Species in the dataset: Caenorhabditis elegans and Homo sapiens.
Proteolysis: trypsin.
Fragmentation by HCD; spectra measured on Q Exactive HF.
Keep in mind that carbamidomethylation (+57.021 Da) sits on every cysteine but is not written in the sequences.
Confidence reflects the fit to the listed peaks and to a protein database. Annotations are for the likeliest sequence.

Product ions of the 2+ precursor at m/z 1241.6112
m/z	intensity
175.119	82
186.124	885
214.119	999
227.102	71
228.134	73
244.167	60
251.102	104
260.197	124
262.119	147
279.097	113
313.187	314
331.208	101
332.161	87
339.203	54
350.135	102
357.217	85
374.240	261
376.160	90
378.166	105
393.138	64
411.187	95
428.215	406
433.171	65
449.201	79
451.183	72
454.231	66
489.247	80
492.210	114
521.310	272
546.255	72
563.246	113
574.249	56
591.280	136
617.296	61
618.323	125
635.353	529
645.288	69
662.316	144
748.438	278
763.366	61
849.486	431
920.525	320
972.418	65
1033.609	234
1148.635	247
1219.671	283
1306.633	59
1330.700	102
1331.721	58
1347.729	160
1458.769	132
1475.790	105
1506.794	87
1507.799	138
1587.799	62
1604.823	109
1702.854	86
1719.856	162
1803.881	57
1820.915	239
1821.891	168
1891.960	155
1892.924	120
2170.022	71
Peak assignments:
214.119 → b2
186.124 → a2
635.353 → y5
849.486 → y7
428.215 → b4
920.525 → y8
313.187 → b3
1219.671 → y11
748.438 → y6
521.310 → y4
374.240 → y3
1148.635 → y10
1820.915 → y16
1033.609 → y9
1719.856 → y15
1347.729 → y12
1891.960 → y17
262.119 → int NF
662.316 → b6
591.280 → b5
1458.769 → y13-NH3
618.323 → y5-NH3
260.197 → y2
279.097 → int DY
1604.823 → y14
1475.790 → y13
378.166 → int VDY
251.102 → int DY-CO
350.135 → int DYA
1330.700 → y12-NH3
411.187 → b4-NH3
376.160 → int NFN
357.217 → y3-NH3
489.247 → int LNFN
449.201 → int VDYA
228.134 → int LN
451.183 → int DYAT
2170.022 → y19
645.288 → b6-NH3
1587.799 → y14-NH3
763.366 → b7
1803.881 → y16-NH3
574.249 → b5-NH3
Ranked matches:
1. NVVDYATDEQQADLATLNFNLK, very strong
Formula: C108H168N28O39
Intensity explained: 83%
Cleavages seen: 19 of 21
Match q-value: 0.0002
Protein match: Signal peptidase complex subunit 3 (spcs-3, P34525)
Location: 50-71
Protein's organism: Caenorhabditis elegans
Order not shown by the fragments: N1-V2, L21-K22